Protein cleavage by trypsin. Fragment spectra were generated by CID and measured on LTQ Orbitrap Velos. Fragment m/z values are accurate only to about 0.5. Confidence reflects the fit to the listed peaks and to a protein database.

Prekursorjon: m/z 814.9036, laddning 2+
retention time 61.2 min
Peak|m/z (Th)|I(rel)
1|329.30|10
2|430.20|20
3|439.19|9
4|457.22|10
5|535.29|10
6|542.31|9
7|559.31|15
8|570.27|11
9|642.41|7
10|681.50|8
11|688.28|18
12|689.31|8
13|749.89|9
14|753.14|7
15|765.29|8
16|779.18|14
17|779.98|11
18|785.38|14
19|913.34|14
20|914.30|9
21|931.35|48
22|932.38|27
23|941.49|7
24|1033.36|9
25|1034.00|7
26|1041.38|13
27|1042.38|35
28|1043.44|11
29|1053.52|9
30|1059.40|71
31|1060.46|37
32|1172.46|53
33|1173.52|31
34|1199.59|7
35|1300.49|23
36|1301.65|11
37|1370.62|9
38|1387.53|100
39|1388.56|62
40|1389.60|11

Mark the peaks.
b3	329.30
y3	430.20
b4-H2O	439.19
b4	457.22
a5	542.31
y4	559.31
b5	570.27
y5	688.28
y5 13C	689.31
y6-NH3	785.38
y7-H2O	913.34
y7	931.35
y7 13C	932.38
b8	941.49
y8-H2O	1041.38
b9-NH3	1053.52
y8	1059.40
y8 13C	1060.46
y9	1172.46
y9 13C	1173.52
b10	1199.59
y10	1300.49
y10 13C	1301.65
y11-NH3	1370.62
y11	1387.53
y11 13C	1388.56

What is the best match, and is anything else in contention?
LQSQLQENEEFQK[+8.0142], high

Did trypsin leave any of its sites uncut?
Missed sites: 0.